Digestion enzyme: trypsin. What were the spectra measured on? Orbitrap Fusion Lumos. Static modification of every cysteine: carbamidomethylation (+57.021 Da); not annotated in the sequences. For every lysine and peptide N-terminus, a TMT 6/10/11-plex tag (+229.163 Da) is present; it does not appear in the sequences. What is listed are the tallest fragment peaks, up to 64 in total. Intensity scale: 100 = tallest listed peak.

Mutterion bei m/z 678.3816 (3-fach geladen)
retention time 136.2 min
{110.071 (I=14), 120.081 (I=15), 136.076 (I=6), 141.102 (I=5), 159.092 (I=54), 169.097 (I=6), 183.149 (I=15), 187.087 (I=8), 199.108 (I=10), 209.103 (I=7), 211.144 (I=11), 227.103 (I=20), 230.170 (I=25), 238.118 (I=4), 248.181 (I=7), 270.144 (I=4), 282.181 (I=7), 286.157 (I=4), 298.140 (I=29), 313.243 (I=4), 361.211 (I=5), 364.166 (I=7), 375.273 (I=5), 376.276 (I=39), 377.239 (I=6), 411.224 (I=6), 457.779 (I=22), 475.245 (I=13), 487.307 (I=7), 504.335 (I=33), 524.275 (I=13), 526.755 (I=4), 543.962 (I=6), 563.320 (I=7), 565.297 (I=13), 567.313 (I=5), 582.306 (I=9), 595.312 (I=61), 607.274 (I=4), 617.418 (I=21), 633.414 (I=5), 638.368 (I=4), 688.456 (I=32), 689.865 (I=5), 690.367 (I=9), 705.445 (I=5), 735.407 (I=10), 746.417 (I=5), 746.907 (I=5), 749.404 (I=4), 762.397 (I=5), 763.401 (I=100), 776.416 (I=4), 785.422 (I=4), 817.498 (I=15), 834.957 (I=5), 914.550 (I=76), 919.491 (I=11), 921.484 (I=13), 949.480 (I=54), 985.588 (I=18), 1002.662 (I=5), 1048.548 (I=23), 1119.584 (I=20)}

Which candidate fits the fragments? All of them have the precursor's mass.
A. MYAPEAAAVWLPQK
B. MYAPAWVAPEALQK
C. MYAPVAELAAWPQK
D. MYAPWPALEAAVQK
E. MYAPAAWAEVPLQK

Option: B; peptide: MYAPAWVAPEALQK. Counting the matched b and y ions gives 5 for A, 15 for B, 5 for C, 5 for D and 7 for E.

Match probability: 99%
Peak annotations: 376.276 y1; 504.335 y2; 617.418 y3; 688.456 y4; 817.498 y5; 914.550 y6; 457.779 y6++; 985.588 y7; 361.211 b1; 524.275 b2; 595.312 b3; 763.401 b5; 949.480 b6; 1048.548 b7; 1119.584 b8; 487.307 y2-NH3; 567.313 a3; 735.407 a5; 921.484 a6; 141.102 internal-AP-CO; 169.097 internal-AP; 199.108 internal-PE-CO; 227.103 internal-PE; 286.157 internal-WV; 298.140 internal-APE; 411.224 internal-PEAL; 136.076 imm. Y; 159.092 imm. W; 230.170 tag ion